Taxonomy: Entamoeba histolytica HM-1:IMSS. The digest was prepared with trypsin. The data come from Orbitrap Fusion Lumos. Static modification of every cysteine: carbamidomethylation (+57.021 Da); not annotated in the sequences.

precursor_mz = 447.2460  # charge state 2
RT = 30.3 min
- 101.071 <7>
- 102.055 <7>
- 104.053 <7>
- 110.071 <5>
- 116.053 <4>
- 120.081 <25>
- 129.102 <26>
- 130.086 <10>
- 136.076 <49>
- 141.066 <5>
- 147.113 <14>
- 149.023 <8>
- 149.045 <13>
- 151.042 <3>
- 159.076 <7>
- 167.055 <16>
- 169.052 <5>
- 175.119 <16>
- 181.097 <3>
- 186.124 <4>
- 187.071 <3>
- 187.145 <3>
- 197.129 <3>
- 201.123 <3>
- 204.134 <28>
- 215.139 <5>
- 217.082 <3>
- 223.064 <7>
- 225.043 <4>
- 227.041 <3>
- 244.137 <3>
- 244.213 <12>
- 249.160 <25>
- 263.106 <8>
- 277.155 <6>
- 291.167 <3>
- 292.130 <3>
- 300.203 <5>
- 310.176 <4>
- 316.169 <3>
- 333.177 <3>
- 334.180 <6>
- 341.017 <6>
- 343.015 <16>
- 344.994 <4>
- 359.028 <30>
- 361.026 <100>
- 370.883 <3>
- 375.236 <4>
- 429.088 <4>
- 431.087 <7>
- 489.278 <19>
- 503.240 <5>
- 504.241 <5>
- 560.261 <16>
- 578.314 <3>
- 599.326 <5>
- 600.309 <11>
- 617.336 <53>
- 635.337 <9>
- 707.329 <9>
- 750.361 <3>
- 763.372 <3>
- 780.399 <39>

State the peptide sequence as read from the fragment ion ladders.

With m/z 447.2460 and charge 2+, the precursor has a neutral mass of 892.477 Da.

The y ions, taken from the C-terminus, build up from water plus a proton (19.018):
y1 175.119: +156.101 = R
y3 375.236: +200.117 = maybe L/I + S, or T + V; order not shown
y4 489.278: +114.042 = N
y5 617.336: +128.058 = Q
y6 780.399: +163.063 = Y
Delta (MH+ - last y): 113.09 = L/I

What the steps support is LYQN[gap 200.117]R; they leave the rest open. L stands for leucine or isoleucine, which have the same mass.

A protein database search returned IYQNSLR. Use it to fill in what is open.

SL weighs 200.116, for the gap of 200.117.
The whole peptide comes to 892.477 Da, against 892.477 measured.

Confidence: 99%
Marked peaks: 617.336 -> y5 | 136.076 -> imm(Y) | 780.399 -> y6 | 249.160 -> a2 | 489.278 -> y4 | 175.119 -> y1 | 600.309 -> y5-NH3 | 101.071 -> imm(Q) | 277.155 -> b2 | 599.326 -> y5-H2O | 375.236 -> y3 | 763.372 -> y6-NH3